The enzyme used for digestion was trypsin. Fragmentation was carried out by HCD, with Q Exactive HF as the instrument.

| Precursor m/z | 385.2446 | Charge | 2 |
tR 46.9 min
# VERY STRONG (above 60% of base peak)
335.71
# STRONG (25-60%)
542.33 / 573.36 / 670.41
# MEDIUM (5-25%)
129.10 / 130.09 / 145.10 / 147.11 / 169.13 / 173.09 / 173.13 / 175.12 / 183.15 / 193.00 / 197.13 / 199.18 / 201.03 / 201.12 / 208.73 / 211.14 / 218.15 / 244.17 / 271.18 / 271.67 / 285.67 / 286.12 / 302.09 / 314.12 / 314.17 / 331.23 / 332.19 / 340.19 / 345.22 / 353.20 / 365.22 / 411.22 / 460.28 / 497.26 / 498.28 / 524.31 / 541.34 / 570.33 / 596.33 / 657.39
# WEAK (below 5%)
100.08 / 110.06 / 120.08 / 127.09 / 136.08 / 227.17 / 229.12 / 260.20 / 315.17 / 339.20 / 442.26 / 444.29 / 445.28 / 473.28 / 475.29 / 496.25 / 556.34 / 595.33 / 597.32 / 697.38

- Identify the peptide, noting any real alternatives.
  VPIEAIK - near certain

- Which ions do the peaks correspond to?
  y1 (147.11), y2 (260.20), y3 (331.23), y4 (460.28), y5 (573.36), y6 (670.41), y6(2+) (335.71), b2 (197.13), y1-H2O (129.10), y1-NH3 (130.09), a2 (169.13), IEA internal (314.17), PIE internal (340.19), PIEA internal (411.22), PIEAI internal (524.31)

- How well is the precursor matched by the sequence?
  The error is +0.1 ppm, given a calculated m/z of 385.2445.

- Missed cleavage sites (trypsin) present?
  There are none.

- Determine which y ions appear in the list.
  y1, y2, y3, y4, y5 and y6.